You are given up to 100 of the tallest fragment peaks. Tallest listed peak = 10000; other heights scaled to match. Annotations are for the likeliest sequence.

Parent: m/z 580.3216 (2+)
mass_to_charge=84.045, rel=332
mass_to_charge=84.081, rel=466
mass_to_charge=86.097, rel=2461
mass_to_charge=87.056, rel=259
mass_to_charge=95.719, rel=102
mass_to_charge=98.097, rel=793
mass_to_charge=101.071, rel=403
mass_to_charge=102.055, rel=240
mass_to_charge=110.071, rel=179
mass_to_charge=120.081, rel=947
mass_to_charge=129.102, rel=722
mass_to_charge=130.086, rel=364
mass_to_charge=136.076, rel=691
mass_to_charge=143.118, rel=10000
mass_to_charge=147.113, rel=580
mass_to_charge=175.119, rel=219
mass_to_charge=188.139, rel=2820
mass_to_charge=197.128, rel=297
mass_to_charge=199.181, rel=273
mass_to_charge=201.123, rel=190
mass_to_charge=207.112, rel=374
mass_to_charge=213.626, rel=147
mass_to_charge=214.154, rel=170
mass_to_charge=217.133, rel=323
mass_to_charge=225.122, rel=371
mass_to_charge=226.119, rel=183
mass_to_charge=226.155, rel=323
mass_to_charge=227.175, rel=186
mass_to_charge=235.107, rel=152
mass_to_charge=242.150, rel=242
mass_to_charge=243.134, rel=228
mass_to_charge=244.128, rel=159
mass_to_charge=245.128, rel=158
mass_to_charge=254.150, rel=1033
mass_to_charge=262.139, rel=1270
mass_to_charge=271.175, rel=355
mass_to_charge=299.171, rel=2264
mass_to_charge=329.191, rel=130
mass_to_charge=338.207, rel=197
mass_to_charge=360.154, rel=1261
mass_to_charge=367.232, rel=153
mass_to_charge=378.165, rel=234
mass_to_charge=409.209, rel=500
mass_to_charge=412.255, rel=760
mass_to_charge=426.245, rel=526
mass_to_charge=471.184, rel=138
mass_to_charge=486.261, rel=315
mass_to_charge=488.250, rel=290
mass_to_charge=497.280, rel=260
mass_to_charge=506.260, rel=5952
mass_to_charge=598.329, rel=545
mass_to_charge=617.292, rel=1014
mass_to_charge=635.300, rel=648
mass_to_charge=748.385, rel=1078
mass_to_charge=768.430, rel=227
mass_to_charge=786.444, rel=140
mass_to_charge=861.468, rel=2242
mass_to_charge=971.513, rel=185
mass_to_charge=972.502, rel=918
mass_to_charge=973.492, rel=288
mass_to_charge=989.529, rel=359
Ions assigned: 84.045 imm(E-H2O) | 84.081 imm(K-NH3) | 86.097 imm(L/I) | 101.071 imm(Q) | 102.055 imm(E) | 120.081 imm(F) | 129.102 y_1-H2O | 130.086 y_1-NH3 | 143.118 a_1 | 147.113 y_1 | 199.181 internal LL-CO | 214.154 internal QL-CO | 217.133 internal PF-CO | 225.122 internal LE-H2O | 227.175 internal LL | 242.150 internal QL | 243.134 internal LE | 244.128 y_2-H2O | 245.128 internal PF | 262.139 y_2 | 271.175 a_2 | 299.171 b_2 | 360.154 internal PFD | 409.209 y_3 | 412.255 b_3 | 486.261 y_8-H2O++ | 488.250 y_4-H2O | 506.260 y_4 | 617.292 y_5-H2O | 635.300 y_5 | 748.385 y_6 | 861.468 y_7 | 971.513 y_8-H2O | 972.502 y_8-NH3 | 989.529 y_8
Shortlist:
#1 [Carbamidomethyl]-LQLLEPFDK, 90%
PTMs: carbamidomethylation on the N-terminus
Chemical formula: C54H86N12O16
Backbone bonds with an ion: 8 of 8
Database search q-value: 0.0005
Taxon: Mus musculus
Order taken from the database: none

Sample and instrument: organism=Mus musculus. Conditions of this sample: genotype: wild type. Proteolysis was carried out with trypsin. The peptide ions were fragmented by HCD; the mass spectrometer was Q Exactive Plus.